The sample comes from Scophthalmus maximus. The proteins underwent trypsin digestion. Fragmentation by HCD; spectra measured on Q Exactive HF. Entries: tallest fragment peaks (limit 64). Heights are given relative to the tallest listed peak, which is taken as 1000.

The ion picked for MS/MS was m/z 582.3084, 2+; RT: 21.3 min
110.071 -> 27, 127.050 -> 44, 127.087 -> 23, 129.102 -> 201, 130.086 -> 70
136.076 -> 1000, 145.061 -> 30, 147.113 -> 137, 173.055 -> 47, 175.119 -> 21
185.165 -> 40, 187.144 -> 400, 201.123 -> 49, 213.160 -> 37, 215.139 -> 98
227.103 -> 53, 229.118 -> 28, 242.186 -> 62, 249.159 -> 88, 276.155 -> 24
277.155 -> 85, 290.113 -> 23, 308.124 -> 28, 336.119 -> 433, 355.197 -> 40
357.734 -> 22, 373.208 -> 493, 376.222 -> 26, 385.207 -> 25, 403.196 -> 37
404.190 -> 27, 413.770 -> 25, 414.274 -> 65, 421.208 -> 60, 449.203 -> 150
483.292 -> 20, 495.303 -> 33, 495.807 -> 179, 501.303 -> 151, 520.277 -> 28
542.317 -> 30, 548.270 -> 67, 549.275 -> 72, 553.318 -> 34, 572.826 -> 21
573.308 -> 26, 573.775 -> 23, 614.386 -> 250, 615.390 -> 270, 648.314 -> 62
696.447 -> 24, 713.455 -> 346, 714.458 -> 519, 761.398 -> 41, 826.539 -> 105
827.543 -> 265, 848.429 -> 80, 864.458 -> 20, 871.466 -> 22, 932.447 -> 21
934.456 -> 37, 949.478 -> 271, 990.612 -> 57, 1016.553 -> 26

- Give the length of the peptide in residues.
  The peptide is 10 residues long.

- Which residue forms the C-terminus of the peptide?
  Lysine, i.e. K.

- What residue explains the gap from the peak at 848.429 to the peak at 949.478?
  That is a gap of 101.049, so it matches threonine (T) (residue mass 101.048).

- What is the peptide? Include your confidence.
  TITSLC[Carbamidomethyl]NNLK 99%

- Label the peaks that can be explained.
  129.102 -> y1-H2O | 130.086 -> y1-NH3 | 147.113 -> y1 | 187.144 -> a2 | 215.139 -> b2 | 242.186 -> y2-H2O | 385.207 -> b4-H2O | 573.308 -> prec-H2O^2 | 648.314 -> y5 | 761.398 -> y6 | 848.429 -> y7 | 932.447 -> y8-NH3 | 949.478 -> y8
Probably mixed in: GDYLVLKPEK, 2+, precursor 581.33. Ions: 173.055 -> b2 | 276.155 -> y2 | 336.119 -> b3 | 373.208 -> y3 | 449.203 -> b4 | 501.303 -> y4 | 548.270 -> b5 | 614.386 -> y5 | 713.455 -> y6 | 826.539 -> y7